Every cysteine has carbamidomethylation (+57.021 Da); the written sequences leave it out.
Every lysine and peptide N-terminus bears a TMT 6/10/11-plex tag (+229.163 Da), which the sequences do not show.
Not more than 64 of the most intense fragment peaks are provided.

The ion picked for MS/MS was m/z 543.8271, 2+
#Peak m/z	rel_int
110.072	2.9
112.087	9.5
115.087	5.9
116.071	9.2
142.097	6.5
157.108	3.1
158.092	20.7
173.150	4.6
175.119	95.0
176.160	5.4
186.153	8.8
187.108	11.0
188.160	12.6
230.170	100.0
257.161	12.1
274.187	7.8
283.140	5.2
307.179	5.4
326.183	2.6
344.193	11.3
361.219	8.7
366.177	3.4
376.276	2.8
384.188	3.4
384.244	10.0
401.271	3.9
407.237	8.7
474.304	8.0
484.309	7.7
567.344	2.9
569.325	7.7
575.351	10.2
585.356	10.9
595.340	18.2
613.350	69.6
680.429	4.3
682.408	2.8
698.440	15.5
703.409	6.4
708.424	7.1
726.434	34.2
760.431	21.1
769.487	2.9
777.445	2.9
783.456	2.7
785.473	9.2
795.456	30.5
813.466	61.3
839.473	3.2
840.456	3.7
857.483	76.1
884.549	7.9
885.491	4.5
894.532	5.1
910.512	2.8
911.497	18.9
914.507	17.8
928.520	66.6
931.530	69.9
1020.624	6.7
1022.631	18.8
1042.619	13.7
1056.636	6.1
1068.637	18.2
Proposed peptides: {"PGQTISVR": "99%"}
Chemical formula: C44[13C]4H84N13[15N]O14
Theoretical neutral mass: 1085.6396 Da
Precursor mass error: +0.0 ppm
Intensity explained: 57%
Bonds covered: 7 of 7
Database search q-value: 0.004
Protein match: Small ribosomal subunit protein uS4 (rpsD, P66562)
Protein's organism: Staphylococcus aureus
Observed mass: 1085.640 Da
Peak annotations:
  112.09 imm R-NH3
  157.11 y1-H2O
  158.09 y1-NH3
  175.12 y1
  187.11 int(SV)
  230.17 intact tag
  257.16 y2-NH3
  274.19 y2
  344.19 y3-NH3
  361.22 y3
  384.24 b2
  474.30 y4
  484.31 a3
  575.35 y5
  585.36 a4
  595.34 b4-H2O
  613.35 b4
  698.44 a5
  703.41 y6
  708.42 b5-H2O
  726.43 b5
  760.43 y7
  785.47 a6
  795.46 b6-H2O
  813.47 b6
  894.53 b7-H2O

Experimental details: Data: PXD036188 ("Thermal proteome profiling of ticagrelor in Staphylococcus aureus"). The sample is from Staphylococcus aureus. Two-dimensional thermal proteome profiling (temperature and ticagrelor concentration) was used to find proteins whose stability or abundance changes when Staphylococcus aureus lysate or live cells are exposed to the antiplatelet drug ticagrelor. This was part of a study of drug combinations in Gram-positive bacteria, where ticagrelor synergised with cationic antibiotics. Experimental condition: tmt mix: ticagrelor doses and temperatures (2D thermal proteome profiling). The proteins were cleaved with trypsin. Measured on Q Exactive.